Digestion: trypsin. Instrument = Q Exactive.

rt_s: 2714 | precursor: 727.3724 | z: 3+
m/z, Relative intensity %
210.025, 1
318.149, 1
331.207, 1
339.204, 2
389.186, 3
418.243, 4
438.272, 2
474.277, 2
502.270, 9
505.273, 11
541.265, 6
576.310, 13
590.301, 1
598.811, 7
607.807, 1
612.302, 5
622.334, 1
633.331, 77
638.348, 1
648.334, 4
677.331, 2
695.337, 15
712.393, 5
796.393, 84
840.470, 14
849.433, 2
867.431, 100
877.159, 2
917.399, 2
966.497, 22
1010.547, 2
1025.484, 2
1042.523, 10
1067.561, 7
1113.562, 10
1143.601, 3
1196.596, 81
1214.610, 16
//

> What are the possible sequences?
1. IAIGM(ox)PLQSDATVAYGASSVGR (0.99)

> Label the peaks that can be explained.
318.15 -> internal IGM(ox), 331.21 -> y3, 339.20 -> internal PLQ, 389.19 -> internal AIGM(ox), 418.24 -> y4, 438.27 -> b5-CH4SO, 474.28 -> a5, 502.27 -> b5, 505.27 -> y5, 541.27 -> internal PLQSD, 576.31 -> y6, 612.30 -> internal PLQSDA, 633.33 -> y7, 796.39 -> y8, 840.47 -> b8, 867.43 -> y9, 966.50 -> y10, 1042.52 -> b10, 1113.56 -> b11, 1196.60 -> b12-H2O, 1214.61 -> b12

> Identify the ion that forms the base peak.
The annotation at m/z 867.431 is y9, which stands for the last 9 residues (AYGASSVGR), charge 1+.